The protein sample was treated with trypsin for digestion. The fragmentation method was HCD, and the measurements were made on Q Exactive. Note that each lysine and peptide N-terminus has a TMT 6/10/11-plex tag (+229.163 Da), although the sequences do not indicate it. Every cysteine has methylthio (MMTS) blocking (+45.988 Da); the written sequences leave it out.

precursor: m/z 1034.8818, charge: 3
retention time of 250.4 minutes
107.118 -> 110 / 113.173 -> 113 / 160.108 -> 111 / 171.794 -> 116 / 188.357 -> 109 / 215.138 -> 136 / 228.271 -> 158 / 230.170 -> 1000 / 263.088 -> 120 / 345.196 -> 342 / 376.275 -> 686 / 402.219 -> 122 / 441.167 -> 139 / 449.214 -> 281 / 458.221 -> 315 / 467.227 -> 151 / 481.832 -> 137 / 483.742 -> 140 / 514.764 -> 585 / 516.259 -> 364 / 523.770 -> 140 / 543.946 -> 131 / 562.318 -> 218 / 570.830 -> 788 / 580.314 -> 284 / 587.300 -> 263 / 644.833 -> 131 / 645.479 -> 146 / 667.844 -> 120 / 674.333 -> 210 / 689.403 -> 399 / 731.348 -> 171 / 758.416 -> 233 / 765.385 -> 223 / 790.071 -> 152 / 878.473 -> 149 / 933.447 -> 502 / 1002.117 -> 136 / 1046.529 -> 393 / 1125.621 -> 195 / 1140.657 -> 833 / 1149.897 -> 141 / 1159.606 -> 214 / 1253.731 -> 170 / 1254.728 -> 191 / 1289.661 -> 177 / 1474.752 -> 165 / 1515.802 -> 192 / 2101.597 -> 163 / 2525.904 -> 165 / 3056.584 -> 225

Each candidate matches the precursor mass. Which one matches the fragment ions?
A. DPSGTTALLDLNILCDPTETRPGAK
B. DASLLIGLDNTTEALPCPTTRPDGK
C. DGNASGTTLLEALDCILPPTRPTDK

DGNASGTTLLEALDCILPPTRPTDK, candidate C. Matched b and y ions per candidate: 2 for A, 2 for B and 16 for C.

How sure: high, 99%
Annotated peaks:
215.138  int(TL)
230.170  cleaved tag
263.088  int(CI)
345.196  b1
376.275  y1
402.219  b2
516.259  b3
562.318  y8-NH3++
570.830  y8++
587.300  b4
674.333  b5
689.403  y4
731.348  b6
758.416  y11++
933.447  b8
1046.529  b9
1140.657  y8
1159.606  b10
1253.731  y9
1254.728  y9 isotope
1515.802  y11